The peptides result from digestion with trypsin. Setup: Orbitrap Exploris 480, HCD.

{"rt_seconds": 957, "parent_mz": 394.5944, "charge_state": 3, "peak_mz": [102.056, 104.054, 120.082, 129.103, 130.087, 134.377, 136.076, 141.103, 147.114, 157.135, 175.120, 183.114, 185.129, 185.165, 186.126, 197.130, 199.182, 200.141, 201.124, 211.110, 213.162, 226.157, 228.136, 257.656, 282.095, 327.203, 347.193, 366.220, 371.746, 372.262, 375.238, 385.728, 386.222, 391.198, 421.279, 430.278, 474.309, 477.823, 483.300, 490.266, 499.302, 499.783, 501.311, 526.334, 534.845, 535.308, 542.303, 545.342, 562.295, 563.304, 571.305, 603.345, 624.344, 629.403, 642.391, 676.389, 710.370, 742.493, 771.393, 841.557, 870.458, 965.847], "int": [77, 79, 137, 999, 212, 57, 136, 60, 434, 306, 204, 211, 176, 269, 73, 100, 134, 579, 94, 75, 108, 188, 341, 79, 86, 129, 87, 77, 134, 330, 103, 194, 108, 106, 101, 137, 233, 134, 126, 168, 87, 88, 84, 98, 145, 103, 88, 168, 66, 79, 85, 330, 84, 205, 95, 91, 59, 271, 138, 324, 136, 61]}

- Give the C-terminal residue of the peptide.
  It is lysine (K).

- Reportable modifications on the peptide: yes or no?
  No, nothing to report.

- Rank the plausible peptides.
  LNIVIKEPKK (almost certain)

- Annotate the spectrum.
  imm. E at 102.056, y1-H2O at 129.103, y1-NH3 at 130.087, y1 at 147.114, a2 at 200.141, b2-NH3 at 211.110, b2 at 228.136, int NIV at 327.203, y6++ at 371.746, y3 at 372.262, y7++ at 421.279, y8++ at 477.823, y4-H2O at 483.300, y4 at 501.311, y9-NH3++ at 526.334, y9++ at 534.845, y5 at 629.403, y6 at 742.493, y7 at 841.557

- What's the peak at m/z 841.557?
  The ion at m/z 841.557 is y7, corresponding to the last 7 residues (VIKEPKK), charge 1+.

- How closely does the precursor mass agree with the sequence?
  Calc. m/z 394.5921, error +5.9 ppm.

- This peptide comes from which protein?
  Outer membrane protein assembly factor BamA (bamA, A0A4P6HHS7, Solidesulfovibrio carbinolicus), residues 300 to 309.

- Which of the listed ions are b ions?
  b2.